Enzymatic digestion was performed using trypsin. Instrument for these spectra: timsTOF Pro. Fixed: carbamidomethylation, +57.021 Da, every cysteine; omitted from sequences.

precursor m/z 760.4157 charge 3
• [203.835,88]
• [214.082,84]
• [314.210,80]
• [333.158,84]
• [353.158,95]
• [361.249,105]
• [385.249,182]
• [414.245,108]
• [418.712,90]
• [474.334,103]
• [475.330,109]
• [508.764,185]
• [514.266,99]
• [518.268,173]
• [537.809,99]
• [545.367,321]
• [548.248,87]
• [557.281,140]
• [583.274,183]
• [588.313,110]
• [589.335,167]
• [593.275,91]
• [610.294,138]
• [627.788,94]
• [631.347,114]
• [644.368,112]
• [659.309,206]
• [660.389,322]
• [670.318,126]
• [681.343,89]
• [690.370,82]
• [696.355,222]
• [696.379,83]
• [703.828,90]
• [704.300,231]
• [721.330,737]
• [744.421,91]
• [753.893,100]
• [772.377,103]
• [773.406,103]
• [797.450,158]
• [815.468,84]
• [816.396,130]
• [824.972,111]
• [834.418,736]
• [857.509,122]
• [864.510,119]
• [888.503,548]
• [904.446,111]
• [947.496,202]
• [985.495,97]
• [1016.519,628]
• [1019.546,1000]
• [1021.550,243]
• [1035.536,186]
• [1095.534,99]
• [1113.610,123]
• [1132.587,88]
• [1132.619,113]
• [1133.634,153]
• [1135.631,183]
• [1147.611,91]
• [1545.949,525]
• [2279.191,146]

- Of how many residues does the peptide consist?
  Residues: 20.

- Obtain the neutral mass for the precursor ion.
  (m/z − 1.00728) × 3 = 2278.225 Da.

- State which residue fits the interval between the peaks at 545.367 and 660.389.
  The two peaks differ by 115.022; this matches aspartate (D), residue mass 115.027.

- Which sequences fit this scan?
  1. FQGPYQILSLLMDIDALITK (confidence 0.99)

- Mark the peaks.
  {"1019.546": "y9", "721.330": "b6", "834.418": "b7", "1016.519": "b9-18", "888.503": "y8", "660.389": "y6", "545.367": "y5", "704.300": "b6-17", "947.496": "b8", "816.396": "b7-18", "1132.619": "y10", "361.249": "y3", "474.334": "y4", "593.275": "b5", "1147.611": "b10", "333.158": "b3", "314.210": "int ILS"}